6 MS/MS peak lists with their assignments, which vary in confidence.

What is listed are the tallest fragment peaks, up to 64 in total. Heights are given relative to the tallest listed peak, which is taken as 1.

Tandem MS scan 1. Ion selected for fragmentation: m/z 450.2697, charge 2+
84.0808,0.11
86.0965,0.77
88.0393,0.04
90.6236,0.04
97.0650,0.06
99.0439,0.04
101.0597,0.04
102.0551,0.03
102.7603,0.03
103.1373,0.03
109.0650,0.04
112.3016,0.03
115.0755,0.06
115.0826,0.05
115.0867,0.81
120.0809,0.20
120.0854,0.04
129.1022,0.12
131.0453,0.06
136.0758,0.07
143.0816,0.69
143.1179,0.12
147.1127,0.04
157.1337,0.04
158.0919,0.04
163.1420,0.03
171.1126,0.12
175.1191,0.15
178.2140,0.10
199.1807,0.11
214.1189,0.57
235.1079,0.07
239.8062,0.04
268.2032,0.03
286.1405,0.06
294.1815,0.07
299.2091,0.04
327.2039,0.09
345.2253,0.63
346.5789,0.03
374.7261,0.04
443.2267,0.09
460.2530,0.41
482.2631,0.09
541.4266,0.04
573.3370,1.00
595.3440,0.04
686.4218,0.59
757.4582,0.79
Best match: [+42.0106]-VAIIDGLR picked at isotope +1
ID confidence: highly likely
Other possibilities: none in contention
Intensity explained: 54%; Stretches of unproven order: G6-L7
Identified fragments:
84.0808,0.11 ?
86.0965,0.77 immonium L/I
88.0393,0.04 immonium D
90.6236,0.04 ?
97.0650,0.06 ?
99.0439,0.04 ?
101.0597,0.04 ?
102.0551,0.03 ?
102.7603,0.03 ?
103.1373,0.03 ?
109.0650,0.04 ?
112.3016,0.03 ?
115.0755,0.06 ?
115.0826,0.05 ?
115.0867,0.81 ?
120.0809,0.20 ?
120.0854,0.04 ?
129.1022,0.12 ?
131.0453,0.06 ?
136.0758,0.07 ?
143.0816,0.69 ?
143.1179,0.12 internal-GL-CO
147.1127,0.04 ?
157.1337,0.04 ?
158.0919,0.04 y1-NH3
163.1420,0.03 ?
171.1126,0.12 internal-GL
175.1191,0.15 y1
178.2140,0.10 ?
199.1807,0.11 ?
214.1189,0.57 ?
235.1079,0.07 ?
239.8062,0.04 ?
268.2032,0.03 ?
286.1405,0.06 internal-IDG
294.1815,0.07 ?
299.2091,0.04 ?
327.2039,0.09 ?
345.2253,0.63 y3
346.5789,0.03 ?
374.7261,0.04 ?
443.2267,0.09 y4-NH3
460.2530,0.41 y4
482.2631,0.09 ?
541.4266,0.04 ?
573.3370,1.00 y5
595.3440,0.04 ?
686.4218,0.59 y6
757.4582,0.79 y7

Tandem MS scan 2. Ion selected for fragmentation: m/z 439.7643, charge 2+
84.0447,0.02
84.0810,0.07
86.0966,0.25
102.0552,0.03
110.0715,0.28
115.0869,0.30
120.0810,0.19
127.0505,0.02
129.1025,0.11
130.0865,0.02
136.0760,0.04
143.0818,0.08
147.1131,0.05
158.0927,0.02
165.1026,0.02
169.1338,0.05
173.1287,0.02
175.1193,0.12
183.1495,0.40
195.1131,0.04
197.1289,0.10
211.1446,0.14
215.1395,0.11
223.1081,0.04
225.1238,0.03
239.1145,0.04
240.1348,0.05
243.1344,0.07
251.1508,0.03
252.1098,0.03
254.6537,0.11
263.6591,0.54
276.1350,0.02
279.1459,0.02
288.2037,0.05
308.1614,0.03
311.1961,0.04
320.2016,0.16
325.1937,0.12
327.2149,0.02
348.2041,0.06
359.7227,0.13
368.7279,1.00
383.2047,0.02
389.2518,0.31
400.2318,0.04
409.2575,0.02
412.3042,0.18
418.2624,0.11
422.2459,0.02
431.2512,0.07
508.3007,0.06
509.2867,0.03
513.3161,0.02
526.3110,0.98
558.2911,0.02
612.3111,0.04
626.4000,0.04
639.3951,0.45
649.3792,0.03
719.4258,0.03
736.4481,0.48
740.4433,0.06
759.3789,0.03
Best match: [+42.0106]-VPLHTLR picked at isotope +1
ID confidence: highly likely
Other possibilities: none in contention
Intensity explained: 68%; Stretches of unproven order: none
Identified fragments:
84.0447,0.02 ?
84.0810,0.07 ?
86.0966,0.25 immonium L/I
102.0552,0.03 ?
110.0715,0.28 immonium H
115.0869,0.30 ?
120.0810,0.19 ?
127.0505,0.02 ?
129.1025,0.11 ?
130.0865,0.02 ?
136.0760,0.04 ?
143.0818,0.08 ?
147.1131,0.05 ?
158.0927,0.02 y1-NH3
165.1026,0.02 ?
169.1338,0.05 ?
173.1287,0.02 ?
175.1193,0.12 y1
183.1495,0.40 ?
195.1131,0.04 ?
197.1289,0.10 internal-TL-H2O
211.1446,0.14 a2
215.1395,0.11 internal-TL
223.1081,0.04 ?
225.1238,0.03 ?
239.1145,0.04 internal-HT
240.1348,0.05 ?
243.1344,0.07 ?
251.1508,0.03 internal-LH
252.1098,0.03 ?
254.6537,0.11 y4-H2O++
263.6591,0.54 y4++
276.1350,0.02 ?
279.1459,0.02 ?
288.2037,0.05 y2
308.1614,0.03 ?
311.1961,0.04 y5-H2O++
320.2016,0.16 y5++
325.1937,0.12 ?
327.2149,0.02 ?
348.2041,0.06 internal-PLH
359.7227,0.13 y6-H2O++
368.7279,1.00 y6++
383.2047,0.02 ?
389.2518,0.31 y3
400.2318,0.04 ?
409.2575,0.02 ?
412.3042,0.18 ?
418.2624,0.11 ?
422.2459,0.02 ?
431.2512,0.07 ?
508.3007,0.06 y4-H2O
509.2867,0.03 y4-NH3
513.3161,0.02 ?
526.3110,0.98 y4
558.2911,0.02 ?
612.3111,0.04 ?
626.4000,0.04 ?
639.3951,0.45 y5
649.3792,0.03 ?
719.4258,0.03 y6-NH3
736.4481,0.48 y6
740.4433,0.06 ?
759.3789,0.03 ?

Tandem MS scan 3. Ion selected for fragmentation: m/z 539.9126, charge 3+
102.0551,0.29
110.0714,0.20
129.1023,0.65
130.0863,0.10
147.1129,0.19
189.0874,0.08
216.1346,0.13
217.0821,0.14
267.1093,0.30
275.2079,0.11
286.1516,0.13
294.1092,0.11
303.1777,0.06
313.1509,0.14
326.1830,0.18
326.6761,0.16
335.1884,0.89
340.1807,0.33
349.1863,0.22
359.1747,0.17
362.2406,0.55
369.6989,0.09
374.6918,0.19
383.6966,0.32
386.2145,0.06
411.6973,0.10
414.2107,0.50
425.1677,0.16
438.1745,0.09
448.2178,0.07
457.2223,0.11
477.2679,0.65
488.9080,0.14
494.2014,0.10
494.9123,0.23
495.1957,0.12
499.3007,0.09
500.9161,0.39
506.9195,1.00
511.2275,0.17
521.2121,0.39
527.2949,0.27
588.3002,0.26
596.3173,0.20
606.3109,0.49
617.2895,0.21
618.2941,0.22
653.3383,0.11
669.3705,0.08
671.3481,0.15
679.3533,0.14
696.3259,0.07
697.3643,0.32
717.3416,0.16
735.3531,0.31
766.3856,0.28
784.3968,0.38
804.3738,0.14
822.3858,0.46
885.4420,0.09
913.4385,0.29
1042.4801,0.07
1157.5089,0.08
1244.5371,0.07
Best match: unassigned

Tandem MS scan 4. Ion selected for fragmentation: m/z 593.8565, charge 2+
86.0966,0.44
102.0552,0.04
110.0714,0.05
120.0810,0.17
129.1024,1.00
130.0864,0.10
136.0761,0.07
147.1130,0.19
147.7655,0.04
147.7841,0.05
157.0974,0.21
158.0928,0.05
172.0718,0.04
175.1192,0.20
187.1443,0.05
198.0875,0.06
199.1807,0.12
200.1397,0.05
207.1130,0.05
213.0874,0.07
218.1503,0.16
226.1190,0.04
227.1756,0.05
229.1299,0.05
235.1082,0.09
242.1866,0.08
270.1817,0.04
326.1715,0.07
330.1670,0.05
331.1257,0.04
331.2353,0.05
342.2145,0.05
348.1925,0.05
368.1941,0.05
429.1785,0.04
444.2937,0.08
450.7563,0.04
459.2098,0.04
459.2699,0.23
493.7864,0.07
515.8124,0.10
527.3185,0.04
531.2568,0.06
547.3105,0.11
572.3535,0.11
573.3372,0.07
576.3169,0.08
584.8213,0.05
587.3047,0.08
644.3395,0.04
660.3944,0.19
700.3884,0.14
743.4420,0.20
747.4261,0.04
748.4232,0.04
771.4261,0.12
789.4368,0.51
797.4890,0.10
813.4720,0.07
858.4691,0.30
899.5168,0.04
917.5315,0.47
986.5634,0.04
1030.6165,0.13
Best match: [+42.0106]-IIKELSEIAK picked at isotope +1
ID confidence: almost certain
Other possibilities: none in contention
Intensity explained: 54%; Stretches of unproven order: S6-E7
Identified fragments:
86.0966,0.44 immonium L/I
102.0552,0.04 immonium E
110.0714,0.05 ?
120.0810,0.17 ?
129.1024,1.00 y1-H2O
130.0864,0.10 y1-NH3
136.0761,0.07 ?
147.1130,0.19 y1
147.7655,0.04 ?
147.7841,0.05 ?
157.0974,0.21 ?
158.0928,0.05 ?
172.0718,0.04 ?
175.1192,0.20 ?
187.1443,0.05 ?
198.0875,0.06 ?
199.1807,0.12 ?
200.1397,0.05 y2-H2O
207.1130,0.05 ?
213.0874,0.07 ?
218.1503,0.16 y2
226.1190,0.04 ?
227.1756,0.05 ?
229.1299,0.05 ?
235.1082,0.09 ?
242.1866,0.08 ?
270.1817,0.04 ?
326.1715,0.07 ?
330.1670,0.05 internal-ELS
331.1257,0.04 ?
331.2353,0.05 y3
342.2145,0.05 ?
348.1925,0.05 ?
368.1941,0.05 ?
429.1785,0.04 ?
444.2937,0.08 ?
450.7563,0.04 y8-NH3++
459.2098,0.04 internal-ELSE
459.2699,0.23 y8++
493.7864,0.07 ?
515.8124,0.10 y9++
527.3185,0.04 ?
531.2568,0.06 ?
547.3105,0.11 y5
572.3535,0.11 ?
573.3372,0.07 ?
576.3169,0.08 ?
584.8213,0.05 ?
587.3047,0.08 ?
644.3395,0.04 ?
660.3944,0.19 y6
700.3884,0.14 ?
743.4420,0.20 ?
747.4261,0.04 ?
748.4232,0.04 ?
771.4261,0.12 y7-H2O
789.4368,0.51 y7
797.4890,0.10 ?
813.4720,0.07 ?
858.4691,0.30 ?
899.5168,0.04 y8-H2O
917.5315,0.47 y8
986.5634,0.04 ?
1030.6165,0.13 y9

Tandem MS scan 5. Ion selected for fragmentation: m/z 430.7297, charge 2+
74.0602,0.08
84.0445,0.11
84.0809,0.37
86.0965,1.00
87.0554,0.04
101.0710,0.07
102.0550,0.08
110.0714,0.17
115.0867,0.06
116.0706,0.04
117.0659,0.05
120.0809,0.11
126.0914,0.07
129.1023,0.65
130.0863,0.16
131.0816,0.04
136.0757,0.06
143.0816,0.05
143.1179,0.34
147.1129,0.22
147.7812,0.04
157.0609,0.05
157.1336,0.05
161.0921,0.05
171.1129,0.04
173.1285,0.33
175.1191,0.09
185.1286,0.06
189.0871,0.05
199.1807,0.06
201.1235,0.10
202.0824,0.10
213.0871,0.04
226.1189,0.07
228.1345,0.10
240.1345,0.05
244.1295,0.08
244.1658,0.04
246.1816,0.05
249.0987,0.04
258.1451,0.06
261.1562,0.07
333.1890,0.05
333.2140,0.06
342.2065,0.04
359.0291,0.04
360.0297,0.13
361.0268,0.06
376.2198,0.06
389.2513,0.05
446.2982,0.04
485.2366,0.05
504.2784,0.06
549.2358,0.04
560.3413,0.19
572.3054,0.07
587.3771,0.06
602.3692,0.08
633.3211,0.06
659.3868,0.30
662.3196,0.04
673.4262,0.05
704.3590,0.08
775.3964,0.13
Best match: [+42.0106]-ALEN[+0.9840]KNK picked at isotope +1
ID confidence: almost certain
Other possibilities: none in contention
Intensity explained: 41%; Stretches of unproven order: A1-L2
Identified fragments:
74.0602,0.08 ?
84.0445,0.11 immonium E-H2O
84.0809,0.37 immonium K-NH3
86.0965,1.00 immonium L/I
87.0554,0.04 immonium N
101.0710,0.07 ?
102.0550,0.08 immonium E
110.0714,0.17 ?
115.0867,0.06 ?
116.0706,0.04 ?
117.0659,0.05 ?
120.0809,0.11 ?
126.0914,0.07 ?
129.1023,0.65 y1-H2O
130.0863,0.16 y1-NH3
131.0816,0.04 ?
136.0757,0.06 ?
143.0816,0.05 ?
143.1179,0.34 ?
147.1129,0.22 y1
147.7812,0.04 ?
157.0609,0.05 ?
157.1336,0.05 ?
161.0921,0.05 ?
171.1129,0.04 ?
173.1285,0.33 ?
175.1191,0.09 ?
185.1286,0.06 ?
189.0871,0.05 ?
199.1807,0.06 ?
201.1235,0.10 ?
202.0824,0.10 ?
213.0871,0.04 ?
226.1189,0.07 ?
228.1345,0.10 ?
240.1345,0.05 ?
244.1295,0.08 y2-NH3
244.1658,0.04 ?
246.1816,0.05 ?
249.0987,0.04 ?
258.1451,0.06 ?
261.1562,0.07 y2
333.1890,0.05 ?
333.2140,0.06 ?
342.2065,0.04 ?
359.0291,0.04 ?
360.0297,0.13 ?
361.0268,0.06 ?
376.2198,0.06 ?
389.2513,0.05 y3
446.2982,0.04 ?
485.2366,0.05 ?
504.2784,0.06 y4
549.2358,0.04 ?
560.3413,0.19 ?
572.3054,0.07 ?
587.3771,0.06 ?
602.3692,0.08 ?
633.3211,0.06 y5
659.3868,0.30 ?
662.3196,0.04 ?
673.4262,0.05 ?
704.3590,0.08 ?
775.3964,0.13 ?

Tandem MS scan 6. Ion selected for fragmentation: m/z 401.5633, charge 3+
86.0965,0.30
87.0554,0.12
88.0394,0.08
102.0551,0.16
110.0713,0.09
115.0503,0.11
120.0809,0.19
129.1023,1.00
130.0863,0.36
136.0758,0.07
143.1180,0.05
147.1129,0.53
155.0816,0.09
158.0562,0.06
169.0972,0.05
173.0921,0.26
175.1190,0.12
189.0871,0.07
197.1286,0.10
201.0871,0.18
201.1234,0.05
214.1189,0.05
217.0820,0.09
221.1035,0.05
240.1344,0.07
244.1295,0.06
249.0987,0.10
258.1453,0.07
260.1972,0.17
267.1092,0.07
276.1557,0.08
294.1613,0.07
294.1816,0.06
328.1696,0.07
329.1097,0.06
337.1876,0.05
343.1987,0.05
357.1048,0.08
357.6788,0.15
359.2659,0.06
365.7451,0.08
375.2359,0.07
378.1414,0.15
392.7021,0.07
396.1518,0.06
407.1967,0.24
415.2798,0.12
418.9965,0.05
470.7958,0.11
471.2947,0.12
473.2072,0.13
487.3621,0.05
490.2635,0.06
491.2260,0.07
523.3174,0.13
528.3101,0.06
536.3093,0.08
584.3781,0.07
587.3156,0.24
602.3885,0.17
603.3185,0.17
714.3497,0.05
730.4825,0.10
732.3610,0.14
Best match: [+42.0106]-NSEVKDKVIK picked at isotope +1
ID confidence: more likely than not
Other possibilities: [+42.0106]-N[+0.9840]SEVKDKVIK, less likely
The extra dalton could be deamidation or an isotope peak.
Identified fragments (top candidate):
86.0965,0.30 immonium L/I
87.0554,0.12 immonium N
88.0394,0.08 immonium D
102.0551,0.16 immonium E
110.0713,0.09 ?
115.0503,0.11 ?
120.0809,0.19 ?
129.1023,1.00 y1-H2O
130.0863,0.36 y1-NH3
136.0758,0.07 ?
143.1180,0.05 ?
147.1129,0.53 y1
155.0816,0.09 ?
158.0562,0.06 ?
169.0972,0.05 ?
173.0921,0.26 ?
175.1190,0.12 ?
189.0871,0.07 ?
197.1286,0.10 ?
201.0871,0.18 ?
201.1234,0.05 ?
214.1189,0.05 ?
217.0820,0.09 ?
221.1035,0.05 ?
240.1344,0.07 ?
244.1295,0.06 ?
249.0987,0.10 ?
258.1453,0.07 ?
260.1972,0.17 y2
267.1092,0.07 ?
276.1557,0.08 ?
294.1613,0.07 ?
294.1816,0.06 ?
328.1696,0.07 ?
329.1097,0.06 ?
337.1876,0.05 ?
343.1987,0.05 internal-VKD
357.1048,0.08 ?
357.6788,0.15 ?
359.2659,0.06 y3
365.7451,0.08 y6++
375.2359,0.07 ?
378.1414,0.15 ?
392.7021,0.07 ?
396.1518,0.06 ?
407.1967,0.24 ?
415.2798,0.12 y7++
418.9965,0.05 ?
470.7958,0.11 y8-H2O++
471.2947,0.12 internal-VKDK
473.2072,0.13 ?
487.3621,0.05 y4
490.2635,0.06 ?
491.2260,0.07 ?
523.3174,0.13 y9++
528.3101,0.06 ?
536.3093,0.08 ?
584.3781,0.07 y5-H2O
587.3156,0.24 ?
602.3885,0.17 y5
603.3185,0.17 ?
714.3497,0.05 ?
730.4825,0.10 y6
732.3610,0.14 ?

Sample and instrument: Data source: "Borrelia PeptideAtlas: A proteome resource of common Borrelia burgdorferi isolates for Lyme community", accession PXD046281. Derived from Borreliella burgdorferi.